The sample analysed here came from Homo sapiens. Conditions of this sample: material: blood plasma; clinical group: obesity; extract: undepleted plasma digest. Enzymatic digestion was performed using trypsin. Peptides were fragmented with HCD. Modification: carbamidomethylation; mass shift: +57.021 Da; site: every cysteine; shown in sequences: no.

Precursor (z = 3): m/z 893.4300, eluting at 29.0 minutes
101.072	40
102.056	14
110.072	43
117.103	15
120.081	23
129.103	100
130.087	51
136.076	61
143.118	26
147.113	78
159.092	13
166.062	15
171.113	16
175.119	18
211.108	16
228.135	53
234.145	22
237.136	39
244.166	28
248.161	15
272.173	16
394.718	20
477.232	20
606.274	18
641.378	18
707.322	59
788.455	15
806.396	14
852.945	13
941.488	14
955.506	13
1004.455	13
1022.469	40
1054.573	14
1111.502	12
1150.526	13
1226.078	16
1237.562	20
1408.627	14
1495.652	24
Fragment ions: 147.11 -> y1 +K | 234.15 -> y2 +S | 477.23 -> y4 +QD | 606.27 -> y5 +E | 707.32 -> y6 +T | 806.40 -> y7 +V | 1022.47 -> y9 +ES | 1150.53 -> y10 +Q | 1237.56 -> y11 +S | 1408.63 -> y13 +GN | 1495.65 -> y14 +S | 228.14 -> b2 +VQ | 641.38 -> b5 +WKV | 941.49 -> b8 +DNA | 1054.57 -> b9 +L | 129.10 -> y1-H2O | 130.09 -> y1-NH3 | 1004.46 -> y9-H2O | 211.11 -> b2-NH3 | 101.07 -> imm. Q | 102.06 -> imm. E | 159.09 -> imm. W
ID: VQWKVDNALQSGNSQESVTEQDSK with an M+1 precursor
Certainty: 80%
Lower-ranked matches: VQWKVDNALQ[+0.9840]SGNSQESVTEQDSK - 10%
Deamidation and a 13C precursor both add about 1 Da.